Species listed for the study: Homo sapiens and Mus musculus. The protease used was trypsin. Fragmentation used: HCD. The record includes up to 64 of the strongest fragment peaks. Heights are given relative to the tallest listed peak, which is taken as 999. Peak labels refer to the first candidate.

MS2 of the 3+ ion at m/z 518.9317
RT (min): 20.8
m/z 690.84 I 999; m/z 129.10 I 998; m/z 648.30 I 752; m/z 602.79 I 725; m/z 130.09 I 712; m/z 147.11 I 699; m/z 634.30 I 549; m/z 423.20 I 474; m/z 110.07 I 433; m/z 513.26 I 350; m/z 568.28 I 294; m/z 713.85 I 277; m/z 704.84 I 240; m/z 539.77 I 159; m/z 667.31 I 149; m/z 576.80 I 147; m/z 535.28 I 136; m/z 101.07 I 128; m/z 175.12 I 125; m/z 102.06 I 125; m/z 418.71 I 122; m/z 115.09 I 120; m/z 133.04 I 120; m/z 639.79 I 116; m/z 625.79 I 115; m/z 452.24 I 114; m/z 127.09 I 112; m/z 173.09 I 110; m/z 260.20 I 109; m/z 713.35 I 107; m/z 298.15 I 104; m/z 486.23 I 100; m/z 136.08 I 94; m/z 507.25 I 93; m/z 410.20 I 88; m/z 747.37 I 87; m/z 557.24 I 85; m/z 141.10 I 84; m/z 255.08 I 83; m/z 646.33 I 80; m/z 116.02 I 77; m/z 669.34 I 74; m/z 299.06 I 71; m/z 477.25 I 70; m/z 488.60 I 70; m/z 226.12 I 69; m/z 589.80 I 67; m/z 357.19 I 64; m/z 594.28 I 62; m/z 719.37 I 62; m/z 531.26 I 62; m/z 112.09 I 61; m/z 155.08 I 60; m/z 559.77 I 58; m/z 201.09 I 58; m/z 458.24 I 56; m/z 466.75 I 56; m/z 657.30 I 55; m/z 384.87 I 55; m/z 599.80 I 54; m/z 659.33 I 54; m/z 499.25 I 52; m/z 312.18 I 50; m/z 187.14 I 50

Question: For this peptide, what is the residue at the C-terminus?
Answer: Residue: lysine (K).

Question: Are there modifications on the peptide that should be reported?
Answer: Yes, it carries carbamidomethylation on C11.

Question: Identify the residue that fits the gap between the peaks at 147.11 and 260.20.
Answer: The interval measures 113.09 and matches leucine or isoleucine (L/I), residue mass 113.08.

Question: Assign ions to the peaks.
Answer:
mz,ion
102.06,Imm-E
110.07,Imm-H
112.09,Imm-R-NH3
129.10,y1-H2O
130.09,y1-NH3
133.04,Imm-C(cam)
147.11,y1
173.09,a2
201.09,b2
260.20,y2
357.19,b3
410.20,b7-NH3^2
418.71,b7^2
452.24,y11^3
458.24,y8-NH3^2
477.25,y4
486.23,b4
513.26,parent-NH3^3
531.26,b9-NH3^2
535.28,y9^2
539.77,b9^2
559.77,b10-NH3^2
568.28,b10^2
599.80,y10^2
639.79,b11-NH3^2
648.30,b11^2
669.34,y11-NH3^2
704.84,b12^2
719.37,y6

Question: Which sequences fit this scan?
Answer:
1. AEREHGRLEGC[Carbamidomethyl]LK (99%)